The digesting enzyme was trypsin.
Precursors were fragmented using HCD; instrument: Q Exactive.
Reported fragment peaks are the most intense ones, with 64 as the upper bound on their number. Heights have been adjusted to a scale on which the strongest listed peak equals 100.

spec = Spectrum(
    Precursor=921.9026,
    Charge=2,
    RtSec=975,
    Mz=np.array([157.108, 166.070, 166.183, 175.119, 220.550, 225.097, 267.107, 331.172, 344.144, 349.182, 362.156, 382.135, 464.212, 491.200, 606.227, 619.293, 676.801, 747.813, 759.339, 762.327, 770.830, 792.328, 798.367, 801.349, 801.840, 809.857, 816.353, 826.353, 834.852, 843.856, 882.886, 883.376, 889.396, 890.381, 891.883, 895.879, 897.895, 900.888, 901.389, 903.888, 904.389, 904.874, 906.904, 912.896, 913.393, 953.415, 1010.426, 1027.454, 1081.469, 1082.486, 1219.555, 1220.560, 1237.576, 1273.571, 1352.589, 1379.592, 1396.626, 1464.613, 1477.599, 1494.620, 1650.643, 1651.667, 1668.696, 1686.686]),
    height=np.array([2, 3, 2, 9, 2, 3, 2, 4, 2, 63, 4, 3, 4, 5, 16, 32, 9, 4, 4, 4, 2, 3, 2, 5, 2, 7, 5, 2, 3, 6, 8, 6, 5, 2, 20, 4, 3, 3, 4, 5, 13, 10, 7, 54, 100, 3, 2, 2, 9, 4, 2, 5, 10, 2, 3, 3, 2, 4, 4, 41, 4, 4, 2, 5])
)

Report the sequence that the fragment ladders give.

The precursor, m/z 921.9026 with charge state 2+, has neutral mass 1841.791 Da.

y ions read from the C-terminal end; the starting point is water plus a proton (19.018):
y1 175.119: +156.101 = R
y3 349.182: +174.063 = possibly S + S
y4 464.212: +115.030 = D
y ion 759.339: +295.127 = a gap of unknown composition
y ion 816.353: +57.014 = G
y ion 953.415: +137.062 = H
y ion 1010.426: +57.011 = G
y ion 1081.469: +71.043 = A
y ion 1237.576: +156.107 = R
y ion 1352.589: +115.013 = D
Gap between the last y ion and the whole peptide (MH+): 490.21 = a gap of unknown composition

Series: b; read from: N-terminus; start: a proton (1.007):
b2 225.097: +224.090 = a gap, perhaps H + S
b3 362.156: +137.059 = H
b4 491.200: +129.044 = E
b5 606.227: +115.027 = D
b6 762.327: +156.100 = R
b ion 890.381: +128.054 = a gap, perhaps Q, or A + G
b ion 1027.454: +137.073 = H
b ion 1379.592: +352.138 = a gap of unknown composition
b ion 1494.620: +115.028 = D
b ion 1668.696: +174.076 = possibly S + S
Spacing between the final b ion and MH+ minus water: 156.09 = R

Result: {224.090}HEDRAGHG{295.127}D{174.076}R, incomplete where a mass is shown.

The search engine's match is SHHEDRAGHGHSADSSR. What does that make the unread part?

- SH: calculated 224.091, observed 224.090
- HSA: calculated 295.128, observed 295.127
- SS: calculated 174.064, observed 174.076
The peptide's calculated mass is 1841.790 Da.

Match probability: 99%
Assignments: 913.393 [parent-NH3 2+], 349.182 [y3], 912.896 [parent-H2O 2+], 1494.620 [b14], 619.293 [y12 2+], 606.227 [b5], 1237.576 [y12], 175.119 [y1], 676.801 [y13 2+], 1081.469 [y11], 809.857 [y15 2+], 491.200 [b4], 801.349 [y15-NH3 2+], 816.353 [y8], 1220.560 [y12-NH3], 747.813 [b14 2+], 762.327 [b6], 1477.599 [b14-NH3], 331.172 [y3-H2O], 1650.643 [b16-H2O], 759.339 [y7], 1651.667 [b16-NH3], 1464.613 [y14-NH3], 362.156 [b3], 464.212 [y4], 225.097 [b2], 1352.589 [y13], 1379.592 [b13], 834.852 [b16 2+], 953.415 [y9], 382.135 [HED internal], 157.108 [y1-H2O], 890.381 [b8], 1010.426 [y10], 1027.454 [b9], 267.107 [HE internal], 1668.696 [b16], 344.144 [b3-H2O], 1219.555 [y12-H2O]